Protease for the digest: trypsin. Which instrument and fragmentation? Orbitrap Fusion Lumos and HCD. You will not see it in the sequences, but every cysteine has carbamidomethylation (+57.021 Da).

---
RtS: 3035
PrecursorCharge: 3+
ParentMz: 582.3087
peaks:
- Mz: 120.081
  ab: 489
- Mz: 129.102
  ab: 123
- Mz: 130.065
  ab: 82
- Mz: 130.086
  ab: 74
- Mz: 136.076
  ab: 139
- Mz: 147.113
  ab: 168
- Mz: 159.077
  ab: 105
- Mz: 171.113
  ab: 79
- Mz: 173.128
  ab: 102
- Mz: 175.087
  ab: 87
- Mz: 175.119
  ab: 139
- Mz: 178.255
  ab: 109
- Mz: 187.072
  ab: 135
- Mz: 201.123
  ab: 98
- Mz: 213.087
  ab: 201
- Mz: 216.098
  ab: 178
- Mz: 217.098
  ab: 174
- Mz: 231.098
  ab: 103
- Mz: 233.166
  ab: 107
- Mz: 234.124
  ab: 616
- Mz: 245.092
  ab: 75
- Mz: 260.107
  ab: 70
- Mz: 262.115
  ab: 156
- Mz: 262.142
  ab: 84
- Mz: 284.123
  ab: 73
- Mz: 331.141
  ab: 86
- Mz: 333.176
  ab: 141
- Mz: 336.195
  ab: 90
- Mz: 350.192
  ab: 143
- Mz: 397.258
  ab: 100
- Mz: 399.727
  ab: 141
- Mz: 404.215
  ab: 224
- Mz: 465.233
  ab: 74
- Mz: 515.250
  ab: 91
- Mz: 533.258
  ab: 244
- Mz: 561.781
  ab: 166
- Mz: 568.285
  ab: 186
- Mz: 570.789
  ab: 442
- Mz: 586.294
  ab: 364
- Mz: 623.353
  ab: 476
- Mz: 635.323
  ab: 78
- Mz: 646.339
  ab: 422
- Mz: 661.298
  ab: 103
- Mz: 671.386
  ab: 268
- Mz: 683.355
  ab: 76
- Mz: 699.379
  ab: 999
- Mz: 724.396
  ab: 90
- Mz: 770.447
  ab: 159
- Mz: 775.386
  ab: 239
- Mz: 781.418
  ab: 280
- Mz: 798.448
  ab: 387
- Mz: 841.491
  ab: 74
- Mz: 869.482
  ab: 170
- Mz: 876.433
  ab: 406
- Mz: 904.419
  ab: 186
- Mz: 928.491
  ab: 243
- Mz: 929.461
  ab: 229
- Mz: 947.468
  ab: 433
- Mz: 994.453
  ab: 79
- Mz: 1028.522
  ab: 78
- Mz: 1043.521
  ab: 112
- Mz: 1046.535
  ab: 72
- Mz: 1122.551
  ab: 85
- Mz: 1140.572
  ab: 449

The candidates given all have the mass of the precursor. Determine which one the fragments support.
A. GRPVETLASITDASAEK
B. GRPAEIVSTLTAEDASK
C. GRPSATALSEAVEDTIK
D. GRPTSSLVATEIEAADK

D, GRPTSSLVATEIEAADK.

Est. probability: 99%
Annotation: 129.102 y1-H2O, 130.086 y1-NH3, 147.113 y1, 159.077 internal AD-CO, 171.113 internal VA, 173.128 internal SL-CO, 187.072 internal AD, 201.123 internal SL, 213.087 internal TE-H2O, 231.098 internal TE, 262.142 y2, 333.176 y3, 350.192 b7^2+, 399.727 b8^2+, 404.215 y4, 465.233 y9-H2O^2+, 515.250 y5-H2O, 533.258 y5, 568.285 b6-H2O, 586.294 b6, 646.339 y6, 671.386 a7, 699.379 b7, 770.447 a8, 775.386 y7, 781.418 b8-NH3, 798.448 b8, 841.491 a9, 869.482 b9, 876.433 y8, 929.461 y9-H2O, 947.468 y9, 1028.522 y10-H2O, 1046.535 y10